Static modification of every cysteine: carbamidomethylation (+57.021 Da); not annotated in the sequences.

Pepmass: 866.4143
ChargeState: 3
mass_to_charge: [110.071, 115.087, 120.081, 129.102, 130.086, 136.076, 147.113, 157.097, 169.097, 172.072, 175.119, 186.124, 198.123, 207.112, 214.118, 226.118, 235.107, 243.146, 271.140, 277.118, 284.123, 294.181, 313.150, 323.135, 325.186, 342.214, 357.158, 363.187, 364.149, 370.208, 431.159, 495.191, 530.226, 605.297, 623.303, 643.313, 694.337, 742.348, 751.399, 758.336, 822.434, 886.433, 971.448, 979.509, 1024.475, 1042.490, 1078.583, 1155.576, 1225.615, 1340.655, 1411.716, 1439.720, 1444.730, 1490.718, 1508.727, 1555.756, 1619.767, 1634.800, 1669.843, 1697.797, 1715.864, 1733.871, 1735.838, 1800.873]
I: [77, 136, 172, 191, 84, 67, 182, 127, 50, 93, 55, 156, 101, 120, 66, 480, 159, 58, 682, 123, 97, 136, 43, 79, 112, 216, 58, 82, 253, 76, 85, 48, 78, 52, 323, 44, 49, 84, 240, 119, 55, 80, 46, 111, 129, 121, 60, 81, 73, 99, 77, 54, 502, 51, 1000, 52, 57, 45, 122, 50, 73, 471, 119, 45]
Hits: {"VGNVSFEMPQPGEM[Oxidation]VIDKPYSEK": 0.99}
Mods: oxidation on M14; Formula: C114H177N27O38S2; Monoisotopic mass: 2596.2189 Da; Cleavages seen: 11 of 22
What each peak is:
m/z 120.081: imm(F)
m/z 129.102: a2
m/z 130.086: y1-NH3
m/z 136.076: imm(Y)
m/z 147.113: y1
m/z 157.097: b2
m/z 172.072: internal GN
m/z 186.124: internal NV-CO
m/z 198.123: internal PQ-CO
m/z 207.112: internal SF-CO
m/z 214.118: internal NV
m/z 226.118: internal PQ
m/z 235.107: internal SF
m/z 243.146: a3
m/z 271.140: b3
m/z 277.118: internal FE
m/z 284.123: internal PGE
m/z 342.214: a4
m/z 357.158: internal MPQ
m/z 363.187: y3
m/z 364.149: internal SFE
m/z 370.208: b4
m/z 431.159: internal PGEM[Oxidation]
m/z 495.191: internal SFEM
m/z 530.226: internal PGEM[Oxidation]V
m/z 605.297: y5-H2O
m/z 623.303: y5
m/z 643.313: internal PGEM[Oxidation]VI
m/z 751.399: y6
m/z 979.509: y8
m/z 1078.583: y9
m/z 1225.615: y10
m/z 1444.730: y13-CH4SO
m/z 1490.718: y13-H2O
m/z 1508.727: y13
m/z 1619.767: y14-NH3
m/z 1669.843: y15-CH4SO
m/z 1800.873: y16-CH4SO

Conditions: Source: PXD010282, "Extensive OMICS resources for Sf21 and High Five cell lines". Species listed for the study: Spodoptera frugiperda and Trichoplusia ni. Experimental condition: strain: Sf21; material: cells; extract: tryptic peptides, high pH reversed-phase prefractionated; method: MaxQuant Andromeda peak list, HCD FTMS. Cleavage enzyme: trypsin. Charge deconvolution was applied to those fragments whose charge was readable.